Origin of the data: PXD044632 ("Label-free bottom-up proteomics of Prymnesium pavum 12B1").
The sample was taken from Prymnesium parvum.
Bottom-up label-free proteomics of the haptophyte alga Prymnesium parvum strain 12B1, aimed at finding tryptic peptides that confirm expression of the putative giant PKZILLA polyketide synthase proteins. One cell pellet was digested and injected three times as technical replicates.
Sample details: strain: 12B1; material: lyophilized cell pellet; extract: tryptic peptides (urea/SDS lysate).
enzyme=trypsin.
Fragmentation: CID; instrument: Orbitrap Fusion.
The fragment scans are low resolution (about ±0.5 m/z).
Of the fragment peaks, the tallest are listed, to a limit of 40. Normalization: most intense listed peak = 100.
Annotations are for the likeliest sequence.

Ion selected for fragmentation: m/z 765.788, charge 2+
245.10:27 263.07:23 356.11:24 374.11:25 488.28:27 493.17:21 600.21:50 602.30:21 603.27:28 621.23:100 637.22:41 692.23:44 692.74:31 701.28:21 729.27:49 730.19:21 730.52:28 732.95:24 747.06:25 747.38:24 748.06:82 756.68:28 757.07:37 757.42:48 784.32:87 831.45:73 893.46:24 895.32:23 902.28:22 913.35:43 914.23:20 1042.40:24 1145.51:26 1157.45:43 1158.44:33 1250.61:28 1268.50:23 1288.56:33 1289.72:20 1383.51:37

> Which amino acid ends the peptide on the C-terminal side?
That is glutamate (E).

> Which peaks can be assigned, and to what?
- 245.10: y2-H2O
- 263.07: y2
- 356.11: b3-H2O
- 374.11: b3
- 493.17: y4
- 600.21: b5-H2O
- 603.27: y5-H2O
- 621.23: y5
- 692.23: b11(2+) or y11-H2O(2+)
- 701.28: y11(2+)
- 729.27: b6-H2O
- 730.19: b6-H2O isotope
- 747.38: b6
- 757.07: prec-H2O(2+)
- 784.32: y6
- 895.32: y7-H2O
- 913.35: y7
- 914.23: y7 isotope
- 1042.40: y8
- 1157.45: y9
- 1158.44: y9 isotope
- 1250.61: b10-H2O
- 1268.50: b10
- 1288.56: y10
- 1289.72: y10 isotope
- 1383.51: b11

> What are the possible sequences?
ELMDEEYKDDDE (near certain, 99%)